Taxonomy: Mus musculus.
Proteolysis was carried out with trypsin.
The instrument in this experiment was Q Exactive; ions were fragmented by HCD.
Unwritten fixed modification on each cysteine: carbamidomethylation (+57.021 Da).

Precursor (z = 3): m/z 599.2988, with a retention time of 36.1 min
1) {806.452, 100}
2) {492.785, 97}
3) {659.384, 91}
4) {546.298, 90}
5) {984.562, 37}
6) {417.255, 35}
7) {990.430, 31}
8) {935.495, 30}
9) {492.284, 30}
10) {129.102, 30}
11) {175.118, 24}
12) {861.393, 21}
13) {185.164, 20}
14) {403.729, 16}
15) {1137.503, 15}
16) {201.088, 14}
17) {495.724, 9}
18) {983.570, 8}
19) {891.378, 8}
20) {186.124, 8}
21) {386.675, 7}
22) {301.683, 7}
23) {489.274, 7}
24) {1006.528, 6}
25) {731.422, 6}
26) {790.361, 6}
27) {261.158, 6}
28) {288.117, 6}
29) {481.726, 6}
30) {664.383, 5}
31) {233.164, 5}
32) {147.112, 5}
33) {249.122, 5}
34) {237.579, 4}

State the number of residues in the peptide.
15 residues in total.

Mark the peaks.
mz,ion
175.118,y1 +R
417.255,y2 +K[GG]
546.298,y3 +E
659.384,y4 +L
806.452,y5 +F
403.729,y5^2
935.495,y6 +E
1006.528,y7 +A
790.361,b8
861.393,b9 +A
990.430,b10 +E
495.724,b10^2
1137.503,b11 +F
386.675,b8-18^2
129.102,a2
186.124,GK internal
201.088,AE internal
233.164,FL-28 internal
261.158,FL internal
288.117,SAE internal

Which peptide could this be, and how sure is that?
- VGKEDSSSAEFLEK[GG]R, very strong, 99%

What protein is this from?
Sorting nexin-1 (Snx1, Q9WV80), residues 224 to 238.

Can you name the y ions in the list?
y1, y2, y3, y4, y5, y6 and y7.